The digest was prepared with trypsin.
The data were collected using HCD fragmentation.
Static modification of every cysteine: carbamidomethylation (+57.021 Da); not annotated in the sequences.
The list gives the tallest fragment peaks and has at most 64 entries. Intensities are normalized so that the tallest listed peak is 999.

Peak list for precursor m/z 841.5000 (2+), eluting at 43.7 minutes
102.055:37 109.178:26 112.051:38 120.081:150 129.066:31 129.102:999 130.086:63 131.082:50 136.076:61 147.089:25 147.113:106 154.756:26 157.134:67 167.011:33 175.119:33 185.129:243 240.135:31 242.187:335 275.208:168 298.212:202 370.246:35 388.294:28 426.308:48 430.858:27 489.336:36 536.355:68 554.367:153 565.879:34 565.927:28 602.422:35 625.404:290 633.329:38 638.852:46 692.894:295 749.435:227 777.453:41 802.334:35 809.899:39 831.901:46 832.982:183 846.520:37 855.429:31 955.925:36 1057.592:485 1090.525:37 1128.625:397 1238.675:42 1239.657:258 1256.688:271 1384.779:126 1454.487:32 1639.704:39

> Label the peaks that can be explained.
mz,ion
102.055,imm E
129.102,y1-H2O
130.086,y1-NH3
147.113,y1
157.134,a2
185.129,b2
242.187,int. LK
275.208,y2
298.212,b3
370.246,int. LKQ
388.294,y3
426.308,b4
489.336,y4
536.355,b5-H2O
554.367,b5
602.422,y5
625.404,b6
638.852,b12-H2O++
692.894,y12++
749.435,y13++
832.982,precursor-NH3++
1057.592,y9
1128.625,y10
1238.675,y11-H2O
1239.657,y11-NH3
1256.688,y11
1384.779,y12

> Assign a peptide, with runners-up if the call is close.
AILKQAPDNEITIKK
Estimated probability: 0.99
Next best: n/a